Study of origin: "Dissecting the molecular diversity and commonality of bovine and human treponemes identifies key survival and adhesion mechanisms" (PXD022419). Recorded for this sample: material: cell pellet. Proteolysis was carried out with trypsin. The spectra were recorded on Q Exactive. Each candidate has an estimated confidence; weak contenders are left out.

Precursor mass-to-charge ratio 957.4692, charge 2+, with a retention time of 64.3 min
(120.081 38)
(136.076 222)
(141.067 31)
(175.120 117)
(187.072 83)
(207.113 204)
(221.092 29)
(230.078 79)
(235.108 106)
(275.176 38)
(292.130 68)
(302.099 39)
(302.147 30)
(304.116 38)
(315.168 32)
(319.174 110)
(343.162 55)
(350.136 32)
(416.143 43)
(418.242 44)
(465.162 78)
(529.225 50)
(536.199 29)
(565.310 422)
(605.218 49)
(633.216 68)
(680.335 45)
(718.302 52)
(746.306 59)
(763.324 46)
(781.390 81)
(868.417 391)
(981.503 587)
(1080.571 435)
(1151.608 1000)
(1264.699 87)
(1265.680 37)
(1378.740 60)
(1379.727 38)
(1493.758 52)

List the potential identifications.
1) AYGEDNIAVLSTDFVGSR: very high, 99%

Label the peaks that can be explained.
175.12,y1 +R
319.17,y3 +GS
418.24,y4 +V
565.31,y5 +F
680.34,y6 +D
781.39,y7 +T
868.42,y8 +S
981.50,y9 +L
1080.57,y10 +V
1151.61,y11 +A
1264.70,y12 +I
1378.74,y13 +N
1493.76,y14 +D
235.11,b2 +AY
292.13,b3 +G
536.20,b5 +ED
763.32,b7 +NI
302.15,y3-NH3
633.22,b6-NH3
746.31,b7-NH3
207.11,a2
187.07,int GE
221.09,int YG
230.08,int DN
302.10,int GED
304.12,int STD
343.16,int DNI
350.14,int YGE
416.14,int GEDN
465.16,int YGED
120.08,F immonium
136.08,Y immonium

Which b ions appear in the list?
b2, b3, b5 and b7.

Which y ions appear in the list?
y1, y3, y4, y5, y6, y7, y8, y9, y10, y11, y12, y13 and y14.

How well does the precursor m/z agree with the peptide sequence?
The calculated m/z is 957.4656, so the error is +3.7 ppm.